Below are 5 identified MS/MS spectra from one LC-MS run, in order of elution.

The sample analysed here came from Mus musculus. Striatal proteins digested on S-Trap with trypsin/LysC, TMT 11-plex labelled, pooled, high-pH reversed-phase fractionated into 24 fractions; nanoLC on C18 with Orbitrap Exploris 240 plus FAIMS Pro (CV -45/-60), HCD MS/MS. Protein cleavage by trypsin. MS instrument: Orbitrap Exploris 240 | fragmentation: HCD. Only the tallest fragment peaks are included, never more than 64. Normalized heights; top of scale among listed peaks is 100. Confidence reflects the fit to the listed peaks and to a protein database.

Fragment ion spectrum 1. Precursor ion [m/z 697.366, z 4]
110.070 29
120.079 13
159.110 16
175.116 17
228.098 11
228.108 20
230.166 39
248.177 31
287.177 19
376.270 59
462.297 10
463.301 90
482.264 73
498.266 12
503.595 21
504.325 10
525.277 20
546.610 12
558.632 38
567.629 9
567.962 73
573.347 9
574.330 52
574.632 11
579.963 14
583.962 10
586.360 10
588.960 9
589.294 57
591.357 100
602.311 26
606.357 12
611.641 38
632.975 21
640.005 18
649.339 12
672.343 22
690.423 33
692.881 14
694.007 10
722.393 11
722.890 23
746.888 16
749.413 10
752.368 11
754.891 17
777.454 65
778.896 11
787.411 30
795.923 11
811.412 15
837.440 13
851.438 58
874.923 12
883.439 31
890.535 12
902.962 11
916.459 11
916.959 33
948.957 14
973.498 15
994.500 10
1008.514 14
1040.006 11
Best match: (tmt)-GRM(ox)SMK(tmt)EVDEQMLSVQSK(tmt), 90%; (tmt)-GRMSM(ox)K(tmt)EVDEQMLSVQSK(tmt), 5%
Same sequence; the site is what is uncertain.
Theoretical neutral mass: 2785.4745 Da
Organism: Mus musculus
Observed mass: 2785.435 Da
Fragment annotation for the first candidate: 376.270 -> y1, 463.301 -> y2, 591.357 -> y3, 690.423 -> y4, 777.454 -> y5, 890.535 -> y6, 746.888 -> y11^2, 811.412 -> y12^2, 754.891 -> b9^2, 503.595 -> b9^3, 546.610 -> b10^3, 883.439 -> b11^2, 589.294 -> b11^3, 948.957 -> b12^2, 632.975 -> b12^3, 573.347 -> y3-H2O, 574.330 -> y3-NH3, 287.177 -> y3-H2O^2, 874.923 -> b11-NH3^2, 1040.006 -> b14-H2O^2, 230.166 -> intact tag

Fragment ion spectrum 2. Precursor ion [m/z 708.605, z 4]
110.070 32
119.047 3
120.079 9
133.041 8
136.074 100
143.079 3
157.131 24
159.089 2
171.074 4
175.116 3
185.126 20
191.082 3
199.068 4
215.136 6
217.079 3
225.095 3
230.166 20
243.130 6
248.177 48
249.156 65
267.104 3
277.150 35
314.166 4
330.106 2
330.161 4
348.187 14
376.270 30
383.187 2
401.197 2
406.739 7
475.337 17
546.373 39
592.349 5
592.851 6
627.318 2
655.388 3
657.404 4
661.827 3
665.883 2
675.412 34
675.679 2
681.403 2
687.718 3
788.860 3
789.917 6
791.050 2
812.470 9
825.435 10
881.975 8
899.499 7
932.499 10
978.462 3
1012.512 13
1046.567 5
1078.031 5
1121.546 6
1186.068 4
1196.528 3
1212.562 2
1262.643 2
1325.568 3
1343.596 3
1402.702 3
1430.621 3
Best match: (tmt)-YLALESMC(cam)TLASSEFSHEAVK(tmt), 90%
Theoretical neutral mass: 2830.4287 Da
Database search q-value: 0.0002
Observed mass: 2830.391 Da
Fragment annotation: 376.270 -> y1, 475.337 -> y2, 546.373 -> y3, 675.412 -> y4, 812.470 -> y5, 406.739 -> y5^2, 899.499 -> y6, 1046.567 -> y7, 1262.643 -> y9, 657.404 -> y4-H2O, 1402.702 -> y11-H2O, 157.131 -> internal LA-CO, 185.126 -> internal LA, 199.068 -> internal ES-H2O, 215.136 -> internal TL, 217.079 -> internal ES, 225.095 -> internal SH, 243.130 -> internal LE, 267.104 -> internal HE, 314.166 -> internal ALE, 330.161 -> internal LES, 401.197 -> internal ALES, 110.070 -> Imm-H, 120.079 -> Imm-F, 133.041 -> Imm-C(cam), 136.074 -> Imm-Y, 230.166 -> intact tag

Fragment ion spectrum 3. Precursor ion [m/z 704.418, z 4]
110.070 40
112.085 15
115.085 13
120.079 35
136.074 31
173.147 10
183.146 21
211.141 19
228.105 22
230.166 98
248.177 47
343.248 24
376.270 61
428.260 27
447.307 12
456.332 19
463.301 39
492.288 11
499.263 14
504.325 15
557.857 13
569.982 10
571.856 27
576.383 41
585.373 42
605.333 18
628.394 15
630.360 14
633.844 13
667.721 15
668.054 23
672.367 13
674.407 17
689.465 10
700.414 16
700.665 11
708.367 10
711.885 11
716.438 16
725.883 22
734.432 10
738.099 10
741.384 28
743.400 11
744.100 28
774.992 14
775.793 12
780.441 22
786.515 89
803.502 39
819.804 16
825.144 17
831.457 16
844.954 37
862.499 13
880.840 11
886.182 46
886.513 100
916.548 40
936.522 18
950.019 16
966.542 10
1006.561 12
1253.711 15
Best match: (tmt)-ILENRQPEGPSVRPLLPILSK(tmt), 99%
Theoretical neutral mass: 2813.6897 Da
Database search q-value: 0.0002
Observed mass: 2813.643 Da
Fragment annotation: 376.270 -> y1, 463.301 -> y2, 576.383 -> y3, 689.465 -> y4, 786.515 -> y5, 774.992 -> y12^2, 803.502 -> y13^2, 916.548 -> y15^2, 744.100 -> y18^3, 343.248 -> b1, 456.332 -> b2, 585.373 -> b3, 428.260 -> b5^2, 492.288 -> b6^2, 605.333 -> b8^2, 633.844 -> b9^2, 725.883 -> b11^2, 966.542 -> b6-NH3, 844.954 -> b13-NH3^2, 950.019 -> b15-NH3^2, 1006.561 -> b16-NH3^2, 112.085 -> Imm-R-NH3, 230.166 -> intact tag

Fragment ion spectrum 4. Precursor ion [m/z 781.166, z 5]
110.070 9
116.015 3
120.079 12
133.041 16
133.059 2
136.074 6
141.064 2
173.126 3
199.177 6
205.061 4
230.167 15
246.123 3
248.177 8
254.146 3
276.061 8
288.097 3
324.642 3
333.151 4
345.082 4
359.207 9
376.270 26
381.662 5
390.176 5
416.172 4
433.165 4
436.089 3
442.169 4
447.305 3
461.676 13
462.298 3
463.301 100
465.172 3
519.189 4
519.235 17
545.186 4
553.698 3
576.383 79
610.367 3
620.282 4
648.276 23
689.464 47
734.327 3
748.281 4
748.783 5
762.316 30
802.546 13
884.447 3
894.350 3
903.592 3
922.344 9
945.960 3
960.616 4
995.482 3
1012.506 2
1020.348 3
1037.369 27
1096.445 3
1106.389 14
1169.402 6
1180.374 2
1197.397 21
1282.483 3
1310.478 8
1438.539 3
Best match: (tmt)-EC(cam)ENC(cam)DC(cam)LQGFQLTHSLGGGTGSGM(ox)GTLLISK(tmt), 99%
Theoretical neutral mass: 3900.8520 Da
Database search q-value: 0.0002
Organism: Mus musculus
Observed mass: 3900.794 Da
Fragment annotation: 376.270 -> y1, 463.301 -> y2, 576.383 -> y3, 689.464 -> y4, 802.546 -> y5, 903.592 -> y6, 960.616 -> y7, 359.207 -> b1, 519.235 -> b2, 648.276 -> b3, 762.316 -> b4, 922.344 -> b5, 1037.369 -> b6, 1197.397 -> b7, 1310.478 -> b8, 1438.539 -> b9, 1020.348 -> b6-NH3, 1180.374 -> b7-NH3, 1096.445 -> b16-NH3^2, 620.282 -> a3, 894.350 -> a5, 1169.402 -> a7, 1282.483 -> a8, 205.061 -> internal GM(ox), 276.061 -> internal C(cam)D, 333.151 -> internal QGF, 436.089 -> internal C(cam)DC(cam), 110.070 -> Imm-H, 120.079 -> Imm-F, 133.041 -> Imm-C(cam), 230.167 -> intact tag

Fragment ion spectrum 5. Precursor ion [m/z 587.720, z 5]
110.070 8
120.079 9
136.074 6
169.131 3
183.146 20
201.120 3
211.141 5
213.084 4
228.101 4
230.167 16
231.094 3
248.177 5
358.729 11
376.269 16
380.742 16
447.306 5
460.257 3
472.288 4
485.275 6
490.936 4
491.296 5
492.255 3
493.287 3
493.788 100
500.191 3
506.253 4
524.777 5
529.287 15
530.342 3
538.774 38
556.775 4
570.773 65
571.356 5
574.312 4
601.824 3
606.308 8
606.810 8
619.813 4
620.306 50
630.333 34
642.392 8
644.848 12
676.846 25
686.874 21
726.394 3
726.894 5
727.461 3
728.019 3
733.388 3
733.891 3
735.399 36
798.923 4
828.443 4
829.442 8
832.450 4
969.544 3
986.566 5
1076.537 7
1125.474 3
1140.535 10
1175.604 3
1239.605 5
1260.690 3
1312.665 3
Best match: (tmt)-M(ox)RDSYIEVLLPLGTDPELRDK(tmt), 99%
Theoretical neutral mass: 2933.5938 Da
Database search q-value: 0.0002
Organism: Mus musculus
Observed mass: 2933.564 Da
Fragment annotation: 376.269 -> y1, 491.296 -> y2, 380.742 -> y4^2, 986.566 -> y6, 493.788 -> y6^2, 601.824 -> y8^2, 630.333 -> y9^2, 686.874 -> y10^2, 735.399 -> y11^2, 506.253 -> b6^2, 1140.535 -> b7, 570.773 -> b7^2, 1239.605 -> b8, 620.306 -> b8^2, 676.846 -> b9^2, 733.388 -> b10^2, 969.544 -> y6-NH3, 485.275 -> y6-NH3^2, 726.394 -> y11-H2O^2, 726.894 -> y11-NH3^2, 1076.537 -> b7-CH4SO, 1175.604 -> b8-CH4SO, 829.442 -> b12-H2O^2, 183.146 -> internal LP-CO, 211.141 -> internal LP, 213.084 -> internal DP, 136.074 -> Imm-Y, 230.167 -> intact tag, 733.891 -> b10^2 isotope